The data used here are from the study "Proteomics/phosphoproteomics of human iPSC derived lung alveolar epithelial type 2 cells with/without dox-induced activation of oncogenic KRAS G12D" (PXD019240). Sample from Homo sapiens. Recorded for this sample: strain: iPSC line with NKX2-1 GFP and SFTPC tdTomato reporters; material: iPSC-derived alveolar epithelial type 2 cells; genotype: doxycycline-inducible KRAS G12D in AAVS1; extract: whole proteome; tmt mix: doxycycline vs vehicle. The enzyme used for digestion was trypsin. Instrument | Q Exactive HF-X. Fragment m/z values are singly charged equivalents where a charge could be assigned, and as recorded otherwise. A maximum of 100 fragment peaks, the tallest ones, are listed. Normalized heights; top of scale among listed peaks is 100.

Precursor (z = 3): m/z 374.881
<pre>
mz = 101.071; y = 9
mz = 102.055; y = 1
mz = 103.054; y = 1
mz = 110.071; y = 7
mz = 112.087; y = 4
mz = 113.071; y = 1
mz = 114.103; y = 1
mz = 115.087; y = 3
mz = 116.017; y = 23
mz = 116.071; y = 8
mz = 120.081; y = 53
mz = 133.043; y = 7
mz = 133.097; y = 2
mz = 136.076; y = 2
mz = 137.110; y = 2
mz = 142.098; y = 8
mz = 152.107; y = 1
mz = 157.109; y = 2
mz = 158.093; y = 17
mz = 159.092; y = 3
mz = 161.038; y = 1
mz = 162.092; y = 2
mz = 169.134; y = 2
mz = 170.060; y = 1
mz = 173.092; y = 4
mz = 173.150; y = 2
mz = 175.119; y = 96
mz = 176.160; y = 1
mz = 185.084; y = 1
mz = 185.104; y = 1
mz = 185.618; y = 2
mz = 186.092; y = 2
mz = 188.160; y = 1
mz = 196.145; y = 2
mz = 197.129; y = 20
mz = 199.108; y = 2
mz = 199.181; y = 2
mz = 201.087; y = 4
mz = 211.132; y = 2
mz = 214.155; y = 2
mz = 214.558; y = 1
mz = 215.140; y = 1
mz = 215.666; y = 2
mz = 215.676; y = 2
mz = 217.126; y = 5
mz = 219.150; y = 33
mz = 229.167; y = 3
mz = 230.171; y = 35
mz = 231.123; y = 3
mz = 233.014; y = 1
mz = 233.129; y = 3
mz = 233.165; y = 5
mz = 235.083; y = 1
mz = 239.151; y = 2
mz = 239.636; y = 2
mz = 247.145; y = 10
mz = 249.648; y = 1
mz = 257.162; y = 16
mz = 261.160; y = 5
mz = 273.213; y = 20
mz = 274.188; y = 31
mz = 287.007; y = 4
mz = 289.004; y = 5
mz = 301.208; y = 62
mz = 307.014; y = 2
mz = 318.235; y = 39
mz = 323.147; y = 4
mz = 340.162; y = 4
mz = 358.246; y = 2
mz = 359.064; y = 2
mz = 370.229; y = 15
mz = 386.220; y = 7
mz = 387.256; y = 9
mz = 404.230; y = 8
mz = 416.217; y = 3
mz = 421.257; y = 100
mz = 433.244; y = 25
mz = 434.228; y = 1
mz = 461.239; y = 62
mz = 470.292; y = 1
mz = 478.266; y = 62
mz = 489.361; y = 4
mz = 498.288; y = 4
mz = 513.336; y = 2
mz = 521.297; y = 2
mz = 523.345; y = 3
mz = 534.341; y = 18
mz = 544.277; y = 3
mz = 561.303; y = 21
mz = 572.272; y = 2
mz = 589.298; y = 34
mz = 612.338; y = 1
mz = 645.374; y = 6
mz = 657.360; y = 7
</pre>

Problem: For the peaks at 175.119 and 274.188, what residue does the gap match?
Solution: The match is valine (V): gap 99.069, residue mass 99.068.

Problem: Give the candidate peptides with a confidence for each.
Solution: (tmt)-AC(cam)QIFVR
Reliability: 98%
Other candidates: none in contention

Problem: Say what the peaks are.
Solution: y3 (421.257), y1 (175.119), b2 (461.239), b1 (301.208), F immonium (120.081), tag ion (230.171), b3 (589.298), internal-FV-CO (219.150), y2 (274.188), a2 (433.244), a3 (561.303), a1 (273.213), y4 (534.341), y1-NH3 (158.093), y2-NH3 (257.162), internal-FV (247.145), Q immonium (101.071), y3-NH3 (404.230), C(cam) immonium (133.043), y5-NH3 (645.374), internal-IF-CO (233.165), internal-IF (261.160), R-NH3 immonium (112.087), y1-H2O (157.109), b3-NH3 (572.272), y3 2+ (211.132)

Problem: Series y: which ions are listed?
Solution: y1, y2, y3 and y4.

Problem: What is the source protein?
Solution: Heterogeneous nuclear ribonucleoprotein M (HNRNPM, P52272), residues 652 to 658.